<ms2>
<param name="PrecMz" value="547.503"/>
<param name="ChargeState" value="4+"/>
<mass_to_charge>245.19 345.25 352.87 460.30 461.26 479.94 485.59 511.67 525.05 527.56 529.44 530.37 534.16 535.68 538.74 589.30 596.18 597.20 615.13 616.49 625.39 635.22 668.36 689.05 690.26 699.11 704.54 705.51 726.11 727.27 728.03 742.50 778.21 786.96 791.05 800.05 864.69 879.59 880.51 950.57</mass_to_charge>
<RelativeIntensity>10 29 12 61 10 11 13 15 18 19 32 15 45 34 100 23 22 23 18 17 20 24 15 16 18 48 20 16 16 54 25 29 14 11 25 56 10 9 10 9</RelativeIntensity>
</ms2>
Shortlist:
- EKDEIYMKPDFSDEDGIR (confidence 0.99)
Elemental formula: C94H143N23O35S
Calculated mass: 2185.9838 Da
Share of listed intensity explained: 43%
Bond coverage: 9 of 17
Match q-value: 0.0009
Protein: ABC transporter ATP-binding protein (NWMN_1303, A0A0H3KCP0)
Position in protein: 98-115
Organism: Staphylococcus aureus
Assignments:
345.25: y3 +GIR
460.30: y4 +D
589.30: y5 +E
352.87: y6^2 +D
527.56: y9^2 +DFS
786.96: y13^2
525.05: y13^3
625.39: b10^2
699.11: b11^2 +F
742.50: b12^2 +S
800.05: b13^2 +D
864.69: b14^2 +E
950.57: b16^2 +DG
597.20: b5-18
616.49: b10-18^2
615.13: b5 or b15^3
461.26: y4+i

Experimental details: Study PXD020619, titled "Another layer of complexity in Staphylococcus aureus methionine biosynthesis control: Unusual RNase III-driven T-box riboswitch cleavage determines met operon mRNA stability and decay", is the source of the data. Sample: Staphylococcus aureus subsp. aureus str. Newman. Proteolytic enzyme: trypsin. Fragment tolerance: 0.5 m/z.